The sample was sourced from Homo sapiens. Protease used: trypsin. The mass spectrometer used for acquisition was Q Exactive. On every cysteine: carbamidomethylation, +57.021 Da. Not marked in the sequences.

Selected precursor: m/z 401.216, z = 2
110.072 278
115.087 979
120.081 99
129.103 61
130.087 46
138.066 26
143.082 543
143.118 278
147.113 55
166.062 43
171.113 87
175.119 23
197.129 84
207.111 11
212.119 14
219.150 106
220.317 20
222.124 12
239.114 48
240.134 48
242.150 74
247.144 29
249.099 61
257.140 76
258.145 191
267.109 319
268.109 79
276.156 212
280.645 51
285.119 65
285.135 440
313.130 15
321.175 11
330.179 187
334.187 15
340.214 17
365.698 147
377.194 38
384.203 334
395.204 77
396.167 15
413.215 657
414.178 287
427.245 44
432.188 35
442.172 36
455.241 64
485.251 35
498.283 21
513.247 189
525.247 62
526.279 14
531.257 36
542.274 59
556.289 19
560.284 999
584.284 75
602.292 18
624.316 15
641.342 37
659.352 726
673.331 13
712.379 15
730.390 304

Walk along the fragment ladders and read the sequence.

The uncharged mass of the precursor at m/z 401.216 (2+) is 800.417 Da.

Starting from water plus a proton (19.018), the y series reads from the C-terminus:
y1 147.113: +128.095 = K
y2 276.156: +129.043 = E
y3 413.215: +137.059 = H
y4 560.284: +147.069 = F
y5 659.352: +99.068 = V
y6 730.390: +71.038 = A
How far from the last y ion to MH+? 71.03 = A

We read the b series from the N-terminus, starting from a proton (1.007):
b2 143.082: +142.075 = tentatively A + A
b3 242.150: +99.068 = V
b5 526.279: +284.129 = a gap (could be F + H, in either order)
Last b ion to whole peptide (MH+, less water): 257.14 = a gap (could be A + W, or E + K, or R + T, in either order)

matched_peptide = AAVFHEK; calculated_mass = 800.418 Da.

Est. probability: 0.99
Annotation: {"y1": 147.113, "y2": 276.156, "y3": 413.215, "y4": 560.284, "y4^2": 280.645, "y5": 659.352, "y5^2": 330.179, "y6": 730.390, "y6^2": 365.698, "b2": 143.082, "b3": 242.150, "b5": 526.279, "y1-18": 129.103, "y1-17": 130.087, "y2-18": 258.145, "y3-18": 395.204, "y4-18": 542.274, "y5-18": 641.342, "y5-18^2": 321.175, "y6-18": 712.379, "a2": 115.087, "a5": 498.283, "internal-AV-28": 143.118, "internal-AV": 171.113, "internal-VF-28": 219.150, "internal-HE-28": 239.114, "internal-VF": 247.144, "internal-HE-18": 249.099, "internal-FH-28": 257.140, "internal-HE": 267.109, "internal-FH": 285.135, "internal-VFH": 384.203, "internal-FHE-18": 396.167, "internal-FHE": 414.178, "internal-AVFH": 455.241, "internal-VFHE": 513.247, "imm(H)": 110.072, "imm(F)": 120.081}